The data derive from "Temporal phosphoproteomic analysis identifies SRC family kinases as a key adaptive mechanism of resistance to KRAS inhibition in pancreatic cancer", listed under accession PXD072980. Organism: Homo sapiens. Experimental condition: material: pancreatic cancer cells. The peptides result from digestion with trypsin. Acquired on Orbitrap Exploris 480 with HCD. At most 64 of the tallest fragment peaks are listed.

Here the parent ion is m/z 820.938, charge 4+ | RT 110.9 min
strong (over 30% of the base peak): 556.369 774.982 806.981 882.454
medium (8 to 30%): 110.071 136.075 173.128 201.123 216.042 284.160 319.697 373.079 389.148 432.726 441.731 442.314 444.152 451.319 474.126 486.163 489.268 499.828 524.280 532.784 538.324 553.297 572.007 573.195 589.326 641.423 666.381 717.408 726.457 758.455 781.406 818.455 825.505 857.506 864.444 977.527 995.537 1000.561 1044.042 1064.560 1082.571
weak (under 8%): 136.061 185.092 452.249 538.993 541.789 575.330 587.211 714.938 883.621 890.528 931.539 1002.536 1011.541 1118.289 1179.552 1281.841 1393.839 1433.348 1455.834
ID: [TMTpro]-M[Oxidation]TLDTLSIY[Phospho]ETPSM[Oxidation]GLLDK[TMTpro]K[TMTpro] 80% / [TMTpro]-M[Oxidation]TLDTLS[Phospho]IYETPSM[Oxidation]GLLDK[TMTpro]K[TMTpro] 10% / [TMTpro]-M[Oxidation]TLDTLSIYET[Phospho]PSM[Oxidation]GLLDK[TMTpro]K[TMTpro] 10%
Source protein: Eukaryotic translation initiation factor 3 subunit B (EIF3B, P55884)
Protein positions: 441-460
Species: Homo sapiens
Neutral mass: 3279.723 Da
Peak annotations, assuming the first:
136.075  Y immonium
173.128  int(LS-CO)
185.092  int(PS)
201.123  int(LS)
216.042  Y(ph) immonium
373.079  int(Y[Phospho]E)
389.148  int(PSM[Oxidation]G)
442.314  y2++
444.152  int(SIY[Phospho])
451.319  y1
452.249  b1
474.126  int(Y[Phospho]ET)
486.163  int(IY[Phospho]E)
499.828  y3++
538.324  y9+++
553.297  b2
556.369  y4++
572.007  y10+++
573.195  int(SIY[Phospho]E)
587.211  int(IY[Phospho]ET)
641.423  y6++
666.381  b3
714.938  y7++
717.408  b4-CH4SO
726.457  y8-CH4SO++
758.455  y8++
774.982  y9-CH4SO++
781.406  b4
806.981  y9++
818.455  b5-CH4SO
825.505  y10-CH4SO++
857.506  y10++
864.444  b5-H2O
882.454  b5
883.621  y2
931.539  b6-CH4SO
977.527  b6-H2O
995.537  b6
1064.560  b7-H2O
1082.571  b7
1281.841  y6